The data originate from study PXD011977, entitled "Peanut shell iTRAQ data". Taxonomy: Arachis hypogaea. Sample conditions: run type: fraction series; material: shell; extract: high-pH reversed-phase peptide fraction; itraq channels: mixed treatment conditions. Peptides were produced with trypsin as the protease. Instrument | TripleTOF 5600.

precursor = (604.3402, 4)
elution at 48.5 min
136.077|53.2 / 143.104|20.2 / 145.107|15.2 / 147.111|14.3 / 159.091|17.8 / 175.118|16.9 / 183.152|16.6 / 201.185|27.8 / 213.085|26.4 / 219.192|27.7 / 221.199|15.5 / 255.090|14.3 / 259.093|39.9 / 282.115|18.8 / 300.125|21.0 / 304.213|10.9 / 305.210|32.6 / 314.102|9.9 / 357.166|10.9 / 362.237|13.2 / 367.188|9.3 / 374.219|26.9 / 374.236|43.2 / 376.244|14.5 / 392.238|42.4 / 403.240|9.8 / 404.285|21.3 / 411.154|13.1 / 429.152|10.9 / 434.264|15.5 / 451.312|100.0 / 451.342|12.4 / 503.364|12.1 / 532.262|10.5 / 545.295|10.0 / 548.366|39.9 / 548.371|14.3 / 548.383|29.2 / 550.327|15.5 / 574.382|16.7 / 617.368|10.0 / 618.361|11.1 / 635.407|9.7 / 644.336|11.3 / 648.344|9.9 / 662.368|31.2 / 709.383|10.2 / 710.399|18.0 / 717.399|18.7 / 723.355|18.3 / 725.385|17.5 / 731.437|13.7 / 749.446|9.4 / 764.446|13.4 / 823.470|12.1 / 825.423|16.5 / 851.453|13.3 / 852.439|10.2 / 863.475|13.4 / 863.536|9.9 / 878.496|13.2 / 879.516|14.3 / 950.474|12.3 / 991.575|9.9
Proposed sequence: [iTRAQ8plex]-VVNFNIIWSSSPDSLK[iTRAQ8plex]
Est. probability: 90%
PTMs: an iTRAQ 8-plex tag on the N-terminus and an iTRAQ 8-plex tag on K16; Precursor error: -6.2 ppm; Order taken from the database: V2-F4, I7-L15
Marked peaks: 451.31 -> y1, 404.29 -> b1, 764.45 -> b4, 878.50 -> b5, 991.58 -> b6, 159.09 -> immonium W, 305.21 -> tag ion